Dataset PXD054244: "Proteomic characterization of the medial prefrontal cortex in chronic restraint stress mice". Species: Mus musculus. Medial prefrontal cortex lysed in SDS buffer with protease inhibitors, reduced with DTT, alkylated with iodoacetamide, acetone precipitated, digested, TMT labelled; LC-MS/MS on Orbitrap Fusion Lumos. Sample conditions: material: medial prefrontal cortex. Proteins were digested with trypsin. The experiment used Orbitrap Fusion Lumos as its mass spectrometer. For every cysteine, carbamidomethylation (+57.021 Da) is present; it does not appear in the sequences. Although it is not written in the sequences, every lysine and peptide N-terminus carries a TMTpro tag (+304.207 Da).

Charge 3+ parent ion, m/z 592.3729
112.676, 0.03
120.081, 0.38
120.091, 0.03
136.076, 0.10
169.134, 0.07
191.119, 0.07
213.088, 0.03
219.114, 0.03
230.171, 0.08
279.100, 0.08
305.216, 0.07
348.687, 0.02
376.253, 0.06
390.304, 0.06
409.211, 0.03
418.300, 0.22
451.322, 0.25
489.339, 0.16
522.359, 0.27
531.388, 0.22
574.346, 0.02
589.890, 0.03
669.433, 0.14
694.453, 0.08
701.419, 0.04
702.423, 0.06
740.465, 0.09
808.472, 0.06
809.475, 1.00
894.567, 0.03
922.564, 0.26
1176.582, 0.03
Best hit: ILYDILAFAK (high)
Theoretical neutral mass: 1774.0890 Da
Mass error: +4.4 ppm
Matched intensity: 82%
Bonds covered: 9 of 9
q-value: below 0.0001
Protein's organism: Mus musculus
Observed mass: 1774.097 Da
Order taken from the database: none
Peak assignments: 120.08: Imm-F | 136.08: Imm-Y | 191.12: internal-AF-CO | 219.11: internal-AF | 279.10: internal-YD | 305.22: whole tag | 390.30: a_1 | 418.30: b_1 | 451.32: y_1 | 522.36: y_2 | 531.39: b_2 | 669.43: y_3 | 694.45: b_3 | 740.47: y_4 | 809.48: b_4 | 894.57: a_5 | 922.56: b_5